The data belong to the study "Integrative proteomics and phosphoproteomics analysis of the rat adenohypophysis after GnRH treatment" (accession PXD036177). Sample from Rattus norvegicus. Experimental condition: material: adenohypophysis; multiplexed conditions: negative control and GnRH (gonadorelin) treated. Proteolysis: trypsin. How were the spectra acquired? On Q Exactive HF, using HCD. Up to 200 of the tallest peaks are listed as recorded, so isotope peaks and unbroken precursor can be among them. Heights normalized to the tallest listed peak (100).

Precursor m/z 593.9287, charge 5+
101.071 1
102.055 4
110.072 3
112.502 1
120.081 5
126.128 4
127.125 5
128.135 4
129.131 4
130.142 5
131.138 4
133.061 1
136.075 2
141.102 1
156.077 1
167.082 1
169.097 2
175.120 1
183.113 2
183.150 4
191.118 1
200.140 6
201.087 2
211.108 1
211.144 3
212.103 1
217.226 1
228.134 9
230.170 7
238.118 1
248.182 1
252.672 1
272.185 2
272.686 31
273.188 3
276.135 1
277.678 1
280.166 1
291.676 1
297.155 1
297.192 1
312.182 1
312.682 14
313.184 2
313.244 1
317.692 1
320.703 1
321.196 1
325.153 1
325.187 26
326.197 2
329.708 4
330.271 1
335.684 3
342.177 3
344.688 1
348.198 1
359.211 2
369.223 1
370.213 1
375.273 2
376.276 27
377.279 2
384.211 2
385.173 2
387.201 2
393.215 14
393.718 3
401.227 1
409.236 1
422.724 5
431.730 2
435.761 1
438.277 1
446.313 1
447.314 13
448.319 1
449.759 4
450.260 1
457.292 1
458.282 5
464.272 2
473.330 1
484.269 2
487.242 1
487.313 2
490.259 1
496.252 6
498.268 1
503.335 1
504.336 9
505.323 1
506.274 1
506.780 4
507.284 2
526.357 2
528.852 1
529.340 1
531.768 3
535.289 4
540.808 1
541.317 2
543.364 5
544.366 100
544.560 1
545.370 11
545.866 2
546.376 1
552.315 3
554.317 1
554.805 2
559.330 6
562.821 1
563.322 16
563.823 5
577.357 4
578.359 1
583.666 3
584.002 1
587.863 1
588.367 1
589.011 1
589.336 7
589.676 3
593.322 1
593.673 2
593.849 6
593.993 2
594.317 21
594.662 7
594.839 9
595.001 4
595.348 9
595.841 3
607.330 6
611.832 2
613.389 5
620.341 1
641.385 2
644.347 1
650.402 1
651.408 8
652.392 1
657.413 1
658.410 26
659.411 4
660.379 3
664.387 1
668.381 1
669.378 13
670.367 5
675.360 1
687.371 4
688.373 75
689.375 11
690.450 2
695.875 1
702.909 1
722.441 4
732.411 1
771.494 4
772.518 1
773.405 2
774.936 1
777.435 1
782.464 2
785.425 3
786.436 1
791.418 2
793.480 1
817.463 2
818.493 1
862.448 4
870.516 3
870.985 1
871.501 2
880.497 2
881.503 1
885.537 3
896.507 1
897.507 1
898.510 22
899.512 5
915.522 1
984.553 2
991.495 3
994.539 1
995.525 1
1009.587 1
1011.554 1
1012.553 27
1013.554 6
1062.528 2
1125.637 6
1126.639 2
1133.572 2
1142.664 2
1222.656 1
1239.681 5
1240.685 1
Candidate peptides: {"(+229.16)-AYLLQNLNEEGSTEK(+229.16)PSQEK(+229.16)": "highly likely, 90%"}
Molecular formula: C121[13C]12H216N29[15N]3O43
Calculated monoisotopic mass: 2964.6013 Da
Precursor mass error: +2.0 ppm
Explained intensity: 11%
Bonds covered: 11 of 19
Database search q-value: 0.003
Neutral mass: 2964.607 Da
Order not fixed by the main ion series: A1-Y2, N6-E10, G11-S12, P16-Q18
Identified fragments:
* 376.276 = y1
* 505.323 = y2
* 817.463 = y5
* 409.236 = y5++
* 587.863 = y6++
* 652.392 = y7++
* 702.909 = y8++
* 774.936 = y10++
* 464.272 = b2
* 577.357 = b3
* 690.450 = b4
* 818.493 = b5
* 487.313 = y2-H2O
* 915.522 = b6-NH3
* 1142.664 = b8-NH3
* 1222.656 = b18-NH3++
* 101.071 = imm Q
* 102.055 = imm E
* 136.075 = imm Y
* 230.170 = cleaved tag
* 126.128 = reporter ion
* 127.125 = reporter ion
* 128.135 = reporter ion
* 129.131 = reporter ion
* 130.142 = reporter ion
* 131.138 = reporter ion
* 377.279 = y1 isotope
* 578.359 = b3 isotope
* 588.367 = y6++ isotope